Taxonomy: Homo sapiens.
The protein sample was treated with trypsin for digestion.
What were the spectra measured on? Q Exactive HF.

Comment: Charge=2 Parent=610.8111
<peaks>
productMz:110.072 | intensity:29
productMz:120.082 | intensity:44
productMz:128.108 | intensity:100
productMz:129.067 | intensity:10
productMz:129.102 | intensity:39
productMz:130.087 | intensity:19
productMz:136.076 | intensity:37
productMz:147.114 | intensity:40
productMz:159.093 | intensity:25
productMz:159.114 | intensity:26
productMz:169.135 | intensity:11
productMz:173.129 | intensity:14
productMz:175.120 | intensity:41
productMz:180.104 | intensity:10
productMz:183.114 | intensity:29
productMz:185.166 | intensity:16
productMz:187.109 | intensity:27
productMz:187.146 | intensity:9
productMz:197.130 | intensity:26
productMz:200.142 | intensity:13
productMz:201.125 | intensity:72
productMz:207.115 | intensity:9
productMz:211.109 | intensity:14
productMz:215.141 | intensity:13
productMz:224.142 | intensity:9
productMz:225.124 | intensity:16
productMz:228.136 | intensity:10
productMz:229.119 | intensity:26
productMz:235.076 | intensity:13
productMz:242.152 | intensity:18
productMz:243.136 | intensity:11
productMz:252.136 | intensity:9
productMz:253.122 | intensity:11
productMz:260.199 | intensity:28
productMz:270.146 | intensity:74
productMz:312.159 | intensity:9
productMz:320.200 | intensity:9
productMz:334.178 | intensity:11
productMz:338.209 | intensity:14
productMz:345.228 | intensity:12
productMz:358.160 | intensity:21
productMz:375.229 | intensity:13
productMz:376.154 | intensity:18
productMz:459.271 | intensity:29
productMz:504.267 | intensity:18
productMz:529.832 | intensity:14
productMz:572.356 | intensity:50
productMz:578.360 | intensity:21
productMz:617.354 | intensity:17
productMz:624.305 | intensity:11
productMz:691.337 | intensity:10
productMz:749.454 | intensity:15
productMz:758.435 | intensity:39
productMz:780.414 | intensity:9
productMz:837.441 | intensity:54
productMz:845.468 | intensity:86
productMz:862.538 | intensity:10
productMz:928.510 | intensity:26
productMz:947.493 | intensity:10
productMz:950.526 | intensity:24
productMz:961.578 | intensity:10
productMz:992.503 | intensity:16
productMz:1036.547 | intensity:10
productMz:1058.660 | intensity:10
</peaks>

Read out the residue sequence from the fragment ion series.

Given a precursor m/z of 610.8111 and a charge of 2+, the neutral mass equals 1219.608 Da.

y-ion series, C-terminus onward, starting at 19.018 (water plus a proton):
y1 175.120: +156.102 = R
y3 345.228: +170.108 = a gap consistent with A + V, or G + L/I
y4 459.271: +114.043 = N
y5 572.356: +113.085 = L/I
y6 758.435: +186.079 = W
y7 845.468: +87.033 = S
y8 992.503: +147.035 = M(+15.99)
From the last y ion up to MH+: 228.11 = a gap consistent with D + L/I, or E + V, or M + P

b series | from N-terminus | start H+ (1.007):
b2 229.119: +228.112 = a gap consistent with D + L/I, or E + V, or M + P
b3 376.154: +147.035 = M(+15.99)

Sequence with mass gaps: <228.112>M[+15.9949]SWLN<170.108>R. Read L as L or I.

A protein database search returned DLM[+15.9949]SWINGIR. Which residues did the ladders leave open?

228.112 Da is DL, whose residues add up to 228.111.
170.108 Da is GI, whose residues add up to 170.106.
Whole peptide: calculated 1219.602 Da, measured 1219.608.

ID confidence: 99%
Interpreted peaks: Imm-W at 159.093, y1 at 175.120, a2 at 201.125, b2-H2O at 211.109, b2 at 229.119, b3-CH4SO at 312.159, y3 at 345.228, b3 at 376.154, y4 at 459.271, y5 at 572.356, y6 at 758.435, y7 at 845.468, y8-CH4SO at 928.510, y8 at 992.503